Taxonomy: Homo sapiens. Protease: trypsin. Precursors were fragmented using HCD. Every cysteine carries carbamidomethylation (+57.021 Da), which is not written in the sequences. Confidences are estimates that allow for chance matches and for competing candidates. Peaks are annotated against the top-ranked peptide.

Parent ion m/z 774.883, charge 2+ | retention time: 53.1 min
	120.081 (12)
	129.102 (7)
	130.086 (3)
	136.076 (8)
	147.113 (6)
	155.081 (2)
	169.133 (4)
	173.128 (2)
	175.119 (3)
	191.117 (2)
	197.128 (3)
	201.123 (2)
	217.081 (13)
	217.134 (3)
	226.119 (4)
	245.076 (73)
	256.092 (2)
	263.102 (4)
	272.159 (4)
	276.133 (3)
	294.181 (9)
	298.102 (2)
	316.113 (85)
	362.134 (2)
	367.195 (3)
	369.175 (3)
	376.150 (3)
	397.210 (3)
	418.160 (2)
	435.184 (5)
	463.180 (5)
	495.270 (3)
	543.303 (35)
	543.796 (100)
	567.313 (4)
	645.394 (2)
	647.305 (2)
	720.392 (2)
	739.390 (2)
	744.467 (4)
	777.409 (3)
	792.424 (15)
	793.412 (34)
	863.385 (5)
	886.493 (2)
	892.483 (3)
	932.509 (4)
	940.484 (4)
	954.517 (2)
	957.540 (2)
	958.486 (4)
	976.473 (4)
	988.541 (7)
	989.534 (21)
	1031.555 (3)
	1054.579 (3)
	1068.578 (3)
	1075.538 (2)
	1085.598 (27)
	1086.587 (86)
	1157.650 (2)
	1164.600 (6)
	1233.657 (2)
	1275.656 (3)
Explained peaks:
147.113 y1
367.195 y3
567.313 y5
793.412 y7
397.210 y7²⁺
892.483 y8
989.534 y9
495.270 y9²⁺
1086.587 y10
543.796 y10²⁺
1233.657 y11
245.076 b2
316.113 b3
463.180 b4
129.102 y1-H2O
130.086 y1-NH3
1068.578 y10-H2O
298.102 b3-H2O
217.081 a2
169.133 internal-PV-CO
173.128 internal-SL-CO
197.128 internal-PV
201.123 internal-SL
294.181 internal-PPV
647.305 internal-PQ(+0.98)SLGY
120.081 immonium F
136.076 immonium Y
First choice: DEAFPPVPQ(+0.98)SLGYK
Confidence: 0.99
Other candidates: n/a
Modifications: deamidation on Q9; Monoisotopic mass: 1547.7508 Da; Intensity explained: 73%; Bond coverage: 9 of 13; Protein match: Calpain-1 catalytic subunit (CAPN1, P07384); Protein's organism: Homo sapiens